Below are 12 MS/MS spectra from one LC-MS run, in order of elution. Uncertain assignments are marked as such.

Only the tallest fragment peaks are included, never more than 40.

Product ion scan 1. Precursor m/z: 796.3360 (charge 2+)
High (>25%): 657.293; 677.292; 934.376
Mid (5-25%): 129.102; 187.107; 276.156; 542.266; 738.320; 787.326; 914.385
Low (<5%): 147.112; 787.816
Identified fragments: none made
Likeliest peptide: no confident match

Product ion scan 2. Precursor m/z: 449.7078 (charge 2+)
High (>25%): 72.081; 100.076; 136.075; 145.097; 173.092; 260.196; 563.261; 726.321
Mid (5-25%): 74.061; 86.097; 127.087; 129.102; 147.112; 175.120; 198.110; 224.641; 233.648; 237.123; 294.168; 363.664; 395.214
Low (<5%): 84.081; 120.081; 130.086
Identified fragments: 74.06 = T immonium; 86.10 = L/I immonium; 136.08 = Y immonium; 145.10 = a2+; 173.09 = b2+; 175.12 = y1+; 363.66 = y5++; 563.26 = y4+; 726.32 = y5+
Likeliest peptide: ATYDC(+57.02)LR
Probability correct: 25%
Alternative assignments: another sequence or form (75%)

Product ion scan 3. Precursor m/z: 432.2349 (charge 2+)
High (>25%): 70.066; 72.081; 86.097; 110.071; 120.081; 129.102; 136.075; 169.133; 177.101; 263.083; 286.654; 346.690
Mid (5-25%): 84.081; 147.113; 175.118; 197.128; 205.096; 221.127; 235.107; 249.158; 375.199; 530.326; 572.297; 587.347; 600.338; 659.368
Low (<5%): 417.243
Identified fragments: 86.10 = L/I immonium; 120.08 = F immonium; 175.12 = y1+; 177.10 = a2+; 205.10 = b2+; 417.24 = y3+; 530.33 = y4+; 659.37 = y5+
Likeliest peptide: GFEIIER
Probability correct: 75%
Alternative assignments: another sequence or form (25%)

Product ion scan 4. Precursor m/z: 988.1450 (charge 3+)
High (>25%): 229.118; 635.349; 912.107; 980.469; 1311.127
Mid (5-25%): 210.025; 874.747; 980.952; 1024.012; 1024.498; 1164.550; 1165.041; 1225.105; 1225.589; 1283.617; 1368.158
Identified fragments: 229.12 = b2+; 635.35 = y5+; 1024.01 = y17++; 1164.55 = b21++; 1225.11 = y21++; 1311.13 = y23++
Likeliest peptide: DLLGDSSEVSLSHKNC(+57.02)DKVQDPYSLR
Probability correct: 60%
Alternative assignments: another sequence or form (40%)

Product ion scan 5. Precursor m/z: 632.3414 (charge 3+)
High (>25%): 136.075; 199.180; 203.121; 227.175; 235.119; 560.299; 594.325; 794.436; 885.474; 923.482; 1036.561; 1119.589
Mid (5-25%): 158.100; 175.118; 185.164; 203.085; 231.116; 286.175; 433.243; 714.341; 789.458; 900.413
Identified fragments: 175.12 = y1+; 203.12 = a2+; 231.12 = b2+; 235.12 = int PH; 286.18 = int VSV; 433.24 = int SVVF; 560.30 = y10++; 885.47 = y8+; 1119.59 = y10+
Likeliest peptide: MVSVVFIPHPELTAAQR
Probability correct: 80%
Alternative assignments: another sequence or form (20%)

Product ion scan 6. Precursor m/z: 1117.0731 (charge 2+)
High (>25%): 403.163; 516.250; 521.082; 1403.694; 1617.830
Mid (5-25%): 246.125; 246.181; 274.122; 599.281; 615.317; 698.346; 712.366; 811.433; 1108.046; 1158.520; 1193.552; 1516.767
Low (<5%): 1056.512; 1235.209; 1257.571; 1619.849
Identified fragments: none made
Likeliest peptide: no confident match

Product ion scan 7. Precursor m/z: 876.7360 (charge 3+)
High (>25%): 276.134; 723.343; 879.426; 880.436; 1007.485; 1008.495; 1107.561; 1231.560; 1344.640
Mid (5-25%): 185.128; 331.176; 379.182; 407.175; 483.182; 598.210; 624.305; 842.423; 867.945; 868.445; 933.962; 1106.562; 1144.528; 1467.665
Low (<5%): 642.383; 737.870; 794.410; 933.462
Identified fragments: 624.31 = y12++; 737.87 = y14++; 794.41 = y15++; 842.42 = y8+; 867.95 = y16++; 868.45 = y16++ iso1; 933.46 = y17++; 933.96 = y17++ iso1
Likeliest peptide: SGPNEDYMFLNLGPNHPSAHGAFR
Probability correct: 90%
Alternative assignments: nothing close

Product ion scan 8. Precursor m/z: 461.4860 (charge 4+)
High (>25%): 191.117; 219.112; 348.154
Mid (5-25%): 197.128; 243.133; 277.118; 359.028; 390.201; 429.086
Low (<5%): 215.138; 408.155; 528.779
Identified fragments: none made
Likeliest peptide: unassigned

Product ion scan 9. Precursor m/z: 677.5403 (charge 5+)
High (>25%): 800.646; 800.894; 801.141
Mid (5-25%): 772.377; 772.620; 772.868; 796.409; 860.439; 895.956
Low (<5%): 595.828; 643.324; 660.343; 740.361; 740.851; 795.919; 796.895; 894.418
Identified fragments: 595.83 = y11++; 643.32 = y18+++; 660.34 = y12++; 795.92 = y15++; 860.44 = y16++; 895.96 = y17++
Likeliest peptide: AILEQMRIDEEQHAESALEAGGYRFPAPVR
Probability correct: 60%
Alternative assignments: another sequence or form (40%)

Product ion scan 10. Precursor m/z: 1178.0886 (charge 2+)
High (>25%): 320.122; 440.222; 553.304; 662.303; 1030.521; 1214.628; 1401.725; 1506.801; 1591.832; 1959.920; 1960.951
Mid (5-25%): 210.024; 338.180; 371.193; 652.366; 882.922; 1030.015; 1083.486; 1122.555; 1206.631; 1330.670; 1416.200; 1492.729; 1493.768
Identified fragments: none made
Likeliest peptide: unknown

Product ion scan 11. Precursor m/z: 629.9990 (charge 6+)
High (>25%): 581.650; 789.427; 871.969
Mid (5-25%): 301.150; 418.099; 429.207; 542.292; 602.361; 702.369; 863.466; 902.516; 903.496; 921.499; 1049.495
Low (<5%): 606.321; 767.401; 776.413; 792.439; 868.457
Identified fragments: 301.15 = b3+; 429.21 = b4+; 542.29 = b5+; 581.65 = y14+++; 702.37 = y11++; 863.47 = y14-NH3++; 868.46 = y7+; 871.97 = y14++; 921.50 = y15++
Likeliest peptide: NSVQLIMASNDRFIMNVVPLEHWIVLHREEGK
Probability correct: 60%
Alternative assignments: another sequence or form (40%)

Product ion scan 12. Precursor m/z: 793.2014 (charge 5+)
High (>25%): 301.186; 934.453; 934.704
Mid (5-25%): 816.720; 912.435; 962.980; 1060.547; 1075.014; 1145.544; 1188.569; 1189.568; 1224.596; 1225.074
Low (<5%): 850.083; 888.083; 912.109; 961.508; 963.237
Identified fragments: none made
Likeliest peptide: not identified

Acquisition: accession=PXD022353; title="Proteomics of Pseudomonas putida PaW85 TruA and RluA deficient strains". The sample derives from Pseudomonas putida KT2440. Sample conditions: strain: PaW85 (KT2440 isogenic); material: whole cells; genotype: wild type; medium: M9 glucose + casamino acids; time: mid-log phase. The digest was prepared with trypsin. Instrument used: LTQ Orbitrap XL.